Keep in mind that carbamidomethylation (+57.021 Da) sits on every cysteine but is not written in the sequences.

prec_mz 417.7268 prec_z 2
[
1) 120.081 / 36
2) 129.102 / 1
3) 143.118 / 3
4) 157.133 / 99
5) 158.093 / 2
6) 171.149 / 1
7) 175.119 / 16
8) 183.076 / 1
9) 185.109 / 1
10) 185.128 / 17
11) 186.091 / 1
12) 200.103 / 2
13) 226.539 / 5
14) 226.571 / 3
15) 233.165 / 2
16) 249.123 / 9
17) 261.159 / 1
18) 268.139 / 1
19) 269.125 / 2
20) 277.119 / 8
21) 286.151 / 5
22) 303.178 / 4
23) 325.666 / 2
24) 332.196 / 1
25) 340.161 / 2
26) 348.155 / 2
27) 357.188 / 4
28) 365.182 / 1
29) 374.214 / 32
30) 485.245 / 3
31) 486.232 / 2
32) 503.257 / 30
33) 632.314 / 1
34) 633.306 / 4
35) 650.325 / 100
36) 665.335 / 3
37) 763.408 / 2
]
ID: AIFEAQR - 99%
PTMs: none | Elemental formula: C37H59N11O11 | Theoretical neutral mass: 833.4396 Da | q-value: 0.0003 | Species: Fervidobacterium pennivorans
Identified fragments: F immonium at 120.08 | a2 at 157.13 | y1-NH3 at 158.09 | y1 at 175.12 | b2 at 185.13 | int(AQ) at 200.10 | int(IF-CO) at 233.17 | int(FE-CO) at 249.12 | int(IF) at 261.16 | int(FE) at 277.12 | y2-NH3 at 286.15 | y2 at 303.18 | y5++ at 325.67 | b3 at 332.20 | int(FEA) at 348.16 | y3-NH3 at 357.19 | y3 at 374.21 | y4-H2O at 485.25 | y4-NH3 at 486.23 | y4 at 503.26 | y5-H2O at 632.31 | y5 at 650.33 | y6 at 763.41

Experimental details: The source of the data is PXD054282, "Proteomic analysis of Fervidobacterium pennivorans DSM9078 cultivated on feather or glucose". Origin (species): Fervidobacterium pennivorans DSM 9078. Sample details: strain: DSM 9078; genome: CP003260. Digest: trypsin. Analysis was carried out on Orbitrap Exploris 480.